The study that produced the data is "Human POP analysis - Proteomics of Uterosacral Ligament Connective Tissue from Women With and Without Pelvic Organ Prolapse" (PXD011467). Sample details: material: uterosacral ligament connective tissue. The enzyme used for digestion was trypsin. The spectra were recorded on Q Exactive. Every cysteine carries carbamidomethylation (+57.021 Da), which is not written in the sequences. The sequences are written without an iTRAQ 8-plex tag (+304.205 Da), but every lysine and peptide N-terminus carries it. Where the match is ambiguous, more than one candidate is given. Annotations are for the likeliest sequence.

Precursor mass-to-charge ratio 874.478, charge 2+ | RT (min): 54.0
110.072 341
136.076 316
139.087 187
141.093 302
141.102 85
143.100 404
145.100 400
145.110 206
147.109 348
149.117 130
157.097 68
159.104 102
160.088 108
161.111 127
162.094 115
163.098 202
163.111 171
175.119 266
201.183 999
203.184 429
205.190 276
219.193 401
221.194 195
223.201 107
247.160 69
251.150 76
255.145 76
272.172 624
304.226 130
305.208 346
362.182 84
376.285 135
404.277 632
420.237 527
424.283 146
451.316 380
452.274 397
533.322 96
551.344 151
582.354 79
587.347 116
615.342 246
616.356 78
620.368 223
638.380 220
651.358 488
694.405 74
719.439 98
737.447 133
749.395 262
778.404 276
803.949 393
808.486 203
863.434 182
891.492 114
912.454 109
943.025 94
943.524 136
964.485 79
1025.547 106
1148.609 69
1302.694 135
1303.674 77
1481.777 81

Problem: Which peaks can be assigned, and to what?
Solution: 451.316: y1 +K; 694.405: y3 +NE; 452.274: b1 +F; 615.342: b2 +Y; 778.404: b3 +Y; 891.492: b4 +I; 420.237: y4-18^2; 424.283: a1; 587.347: a2; 136.076: imm. Y

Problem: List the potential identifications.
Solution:
1) FYYIYNEK | probable

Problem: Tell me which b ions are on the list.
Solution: b1, b2, b3 and b4.

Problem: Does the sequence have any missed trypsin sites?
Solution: The peptide contains none.

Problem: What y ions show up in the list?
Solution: y1 and y3.

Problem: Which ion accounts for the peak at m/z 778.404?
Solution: The signal at m/z 778.404 corresponds to b3, namely the first 3 residues (FYY), charge 1+.